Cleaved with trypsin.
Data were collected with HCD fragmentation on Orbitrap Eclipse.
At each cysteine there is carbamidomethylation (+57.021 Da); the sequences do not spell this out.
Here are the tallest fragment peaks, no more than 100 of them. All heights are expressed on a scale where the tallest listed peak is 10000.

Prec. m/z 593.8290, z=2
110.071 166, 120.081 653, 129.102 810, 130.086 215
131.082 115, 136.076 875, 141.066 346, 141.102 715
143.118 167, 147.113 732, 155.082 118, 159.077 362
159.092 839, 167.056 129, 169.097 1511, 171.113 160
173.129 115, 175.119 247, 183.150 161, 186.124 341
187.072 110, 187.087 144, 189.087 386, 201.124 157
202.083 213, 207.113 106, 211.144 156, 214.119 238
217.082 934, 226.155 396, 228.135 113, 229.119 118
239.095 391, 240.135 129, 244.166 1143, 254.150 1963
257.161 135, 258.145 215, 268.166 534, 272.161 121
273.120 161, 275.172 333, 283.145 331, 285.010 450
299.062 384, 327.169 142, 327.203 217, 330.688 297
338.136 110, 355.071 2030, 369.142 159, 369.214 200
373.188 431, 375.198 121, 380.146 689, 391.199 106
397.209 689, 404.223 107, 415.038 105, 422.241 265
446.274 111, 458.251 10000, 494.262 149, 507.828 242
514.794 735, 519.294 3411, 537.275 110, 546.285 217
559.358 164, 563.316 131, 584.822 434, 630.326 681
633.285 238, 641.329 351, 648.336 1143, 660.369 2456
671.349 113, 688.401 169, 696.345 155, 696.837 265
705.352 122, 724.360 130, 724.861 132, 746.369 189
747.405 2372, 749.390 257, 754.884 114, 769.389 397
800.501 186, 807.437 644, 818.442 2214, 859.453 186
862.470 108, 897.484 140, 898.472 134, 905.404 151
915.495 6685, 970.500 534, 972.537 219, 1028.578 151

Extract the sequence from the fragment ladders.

The precursor ion (m/z 593.8290, charge 2+) has a neutral mass of 1185.643 Da.

The y ions, taken from the C-terminus, build up from water plus a proton (19.018):
y1 147.113: +128.095 = K
y2 275.172: +128.059 = Q
y3 422.241: +147.069 = F
y4 519.294: +97.053 = P
y5 648.336: +129.042 = E
y6 747.405: +99.069 = V
y7 818.442: +71.037 = A
y8 915.495: +97.053 = P
y9 1028.578: +113.083 = L/I
From the last y ion to the whole peptide (MH+): 158.07 = maybe A + S, or G + T; order not shown

Start at 1.007 (a proton) and follow the b series from the N-terminus:
b2 159.077: +158.070 = maybe A + S, or G + T; order not shown
b3 272.161: +113.084 = L/I
b4 369.214: +97.053 = P

These steps get as far as [gap 158.070]LPAVEPFQK, leaving the gaps open. Leu and Ile weigh the same, so both are written L.

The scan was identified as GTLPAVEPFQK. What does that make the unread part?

GT accounts for the 158.070 gap (calc. 158.069).
The whole peptide comes to 1185.639 Da, against 1185.643 measured.

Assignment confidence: 99%
Assigned peaks: 147.113 [y1], 275.172 [y2], 422.241 [y3], 519.294 [y4], 648.336 [y5], 747.405 [y6], 818.442 [y7], 915.495 [y8], 458.251 [y8^2+], 1028.578 [y9], 514.794 [y9^2+], 159.077 [b2], 272.161 [b3], 369.214 [b4], 129.102 [y1-18], 130.086 [y1-17], 257.161 [y2-18], 258.145 [y2-17], 630.326 [y5-18], 897.484 [y8-18], 898.472 [y8-17], 141.066 [b2-18], 254.150 [b3-18], 131.082 [a2], 244.166 [a3], 584.822 [p-18^2+], 141.102 [int. PA-28], 143.118 [int. AV-28], 169.097 [int. PA], 171.113 [int. AV], 183.150 [int. LP-28], 201.124 [int. VE-28], 211.144 [int. LP], 229.119 [int. VE], 268.166 [int. PAV], 373.188 [int. PFQ], 397.209 [int. PAVE], 494.262 [int. PAVEP], 641.329 [int. PAVEPF], 120.081 [immonium F]
Likely co-fragmented peptide: SEYFPTLSSR, 2+, precursor 593.79. Ions: 175.119 [y1], 217.082 [b2], 380.146 [b3], 563.316 [y5], 660.369 [y6], 807.437 [y7], 970.500 [y8]